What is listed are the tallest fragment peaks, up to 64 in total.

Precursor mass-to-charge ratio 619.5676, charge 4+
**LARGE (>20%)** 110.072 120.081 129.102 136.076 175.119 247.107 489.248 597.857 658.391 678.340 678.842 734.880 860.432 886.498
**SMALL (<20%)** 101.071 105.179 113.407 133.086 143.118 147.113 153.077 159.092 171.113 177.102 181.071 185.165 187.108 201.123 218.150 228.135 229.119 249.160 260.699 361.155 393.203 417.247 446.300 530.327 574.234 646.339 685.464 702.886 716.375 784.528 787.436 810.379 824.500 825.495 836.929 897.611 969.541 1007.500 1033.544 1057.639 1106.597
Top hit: KC(cam)TVIGGSGFLGQHM(ox)VEQLLER
Estimated confidence: very high
Modified residues: carbamidomethylation on C2 and oxidation on M15 | Chemical formula: C106H175N31O33S2 | Calculated mass: 2474.2410 Da | Error: +0.1 ppm | Bonds covered: 13 of 21 | Taxon: Mus musculus
Peak labels:
| m/z | ion |
|---|---|
| 101.071 | Q immonium |
| 110.072 | H immonium |
| 120.081 | F immonium |
| 143.118 | IG-CO internal |
| 171.113 | IG internal |
| 175.119 | y1 |
| 201.123 | TV internal |
| 228.135 | IGG internal |
| 229.119 | VE internal |
| 361.155 | C(cam)TV internal |
| 393.203 | b8-H2O^2+ |
| 417.247 | y3 |
| 489.248 | b4 |
| 530.327 | y4 |
| 646.339 | y11-CH4SO^2+ |
| 658.391 | y5 |
| 678.340 | y11^2+ |
| 678.842 | y11^2+ M+1 |
| 702.886 | y12-CH4SO^2+ |
| 716.375 | b7 |
| 734.880 | y12^2+ |
| 787.436 | y6 |
| 836.929 | y14^2+ |
| 860.432 | b9 |
| 886.498 | y7 |
| 969.541 | y8-CH4SO |
| 1007.500 | b10 |
| 1033.544 | y8 |
| 1106.597 | y9-CH4SO |

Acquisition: The sample was sourced from Mus musculus. Sample conditions: strain: NIH3T3; material: cell lysate; extract: biotinylated 20(S)-hydroxycholesterol probe pulldown. Proteins were digested with trypsin. Fragmentation mode: HCD.